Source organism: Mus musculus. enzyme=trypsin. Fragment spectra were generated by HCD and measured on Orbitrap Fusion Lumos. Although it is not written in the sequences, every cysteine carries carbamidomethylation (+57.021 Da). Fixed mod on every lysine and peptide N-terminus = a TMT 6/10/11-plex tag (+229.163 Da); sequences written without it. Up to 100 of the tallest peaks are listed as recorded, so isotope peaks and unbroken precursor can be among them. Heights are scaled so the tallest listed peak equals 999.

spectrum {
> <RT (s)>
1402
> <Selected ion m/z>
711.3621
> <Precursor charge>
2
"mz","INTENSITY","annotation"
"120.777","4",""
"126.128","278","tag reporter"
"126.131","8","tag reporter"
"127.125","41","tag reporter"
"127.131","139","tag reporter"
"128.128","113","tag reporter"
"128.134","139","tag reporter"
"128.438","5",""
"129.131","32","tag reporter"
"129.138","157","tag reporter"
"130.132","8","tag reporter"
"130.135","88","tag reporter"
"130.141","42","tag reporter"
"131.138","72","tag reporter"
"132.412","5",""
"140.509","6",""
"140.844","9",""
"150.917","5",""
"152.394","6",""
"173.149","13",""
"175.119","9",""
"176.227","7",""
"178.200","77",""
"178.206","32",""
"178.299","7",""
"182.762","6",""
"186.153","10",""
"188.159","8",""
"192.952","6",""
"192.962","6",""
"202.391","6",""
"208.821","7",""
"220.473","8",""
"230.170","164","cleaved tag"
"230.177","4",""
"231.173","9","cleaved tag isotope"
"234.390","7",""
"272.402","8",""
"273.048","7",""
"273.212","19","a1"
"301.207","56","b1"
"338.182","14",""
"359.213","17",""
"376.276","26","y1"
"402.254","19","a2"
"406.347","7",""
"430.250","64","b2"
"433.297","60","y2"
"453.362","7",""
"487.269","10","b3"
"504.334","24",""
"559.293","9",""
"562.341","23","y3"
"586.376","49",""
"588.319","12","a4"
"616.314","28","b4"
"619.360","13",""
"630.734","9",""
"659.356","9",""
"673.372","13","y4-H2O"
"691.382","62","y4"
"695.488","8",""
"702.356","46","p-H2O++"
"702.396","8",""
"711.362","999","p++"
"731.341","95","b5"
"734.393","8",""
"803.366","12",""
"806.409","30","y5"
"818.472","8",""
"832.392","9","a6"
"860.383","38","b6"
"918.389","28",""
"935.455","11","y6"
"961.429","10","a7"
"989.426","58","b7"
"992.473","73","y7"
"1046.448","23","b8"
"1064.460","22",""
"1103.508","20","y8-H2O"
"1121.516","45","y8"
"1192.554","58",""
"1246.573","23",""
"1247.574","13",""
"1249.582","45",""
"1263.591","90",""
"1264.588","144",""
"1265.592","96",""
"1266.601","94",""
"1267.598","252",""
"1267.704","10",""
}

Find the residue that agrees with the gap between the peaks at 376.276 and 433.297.
Observed 57.021, residue mass 57.021, matched to glycine (G).

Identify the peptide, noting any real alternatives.
#1 AEGEDEEGK: 99%

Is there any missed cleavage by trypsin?
Zero.

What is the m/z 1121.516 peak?
m/z 1121.516 represents y8, namely the last 8 residues (EGEDEEGK), charge 1+.